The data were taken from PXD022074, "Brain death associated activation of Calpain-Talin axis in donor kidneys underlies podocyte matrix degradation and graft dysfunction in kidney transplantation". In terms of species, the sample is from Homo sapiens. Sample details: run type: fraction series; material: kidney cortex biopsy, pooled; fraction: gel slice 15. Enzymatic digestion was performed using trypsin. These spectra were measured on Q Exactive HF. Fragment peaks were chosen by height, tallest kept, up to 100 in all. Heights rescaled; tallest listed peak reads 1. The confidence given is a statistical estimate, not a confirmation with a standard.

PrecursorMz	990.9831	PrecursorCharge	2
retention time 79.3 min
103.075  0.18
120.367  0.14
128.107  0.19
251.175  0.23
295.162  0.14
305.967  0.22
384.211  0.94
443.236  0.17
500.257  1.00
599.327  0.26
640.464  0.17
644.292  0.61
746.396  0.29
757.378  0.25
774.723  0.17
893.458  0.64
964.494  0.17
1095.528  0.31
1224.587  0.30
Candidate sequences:
- [Acetyl]-LLDMELEMAFFVGPGNR | very likely
PTMs: acetylation on the N-terminus
Formula: C89H137N21O26S2
Mass error: +1.6 ppm
Cleavages seen: 10 of 16
Protein match: Fumarylacetoacetase (FAH, P16930)
Observed mass: 1979.952 Da
Residues whose order the peaks leave open: L1-D3, M4-E5, P14-R17
Explained peaks: 128.107 -> a1 | 251.175 -> b2-H2O | 384.211 -> b3 | 443.236 -> y4 | 500.257 -> y5 | 599.327 -> y6 | 644.292 -> b5 | 746.396 -> y7 | 757.378 -> b6 | 893.458 -> y8 | 964.494 -> y9 | 1095.528 -> y10 | 1224.587 -> y11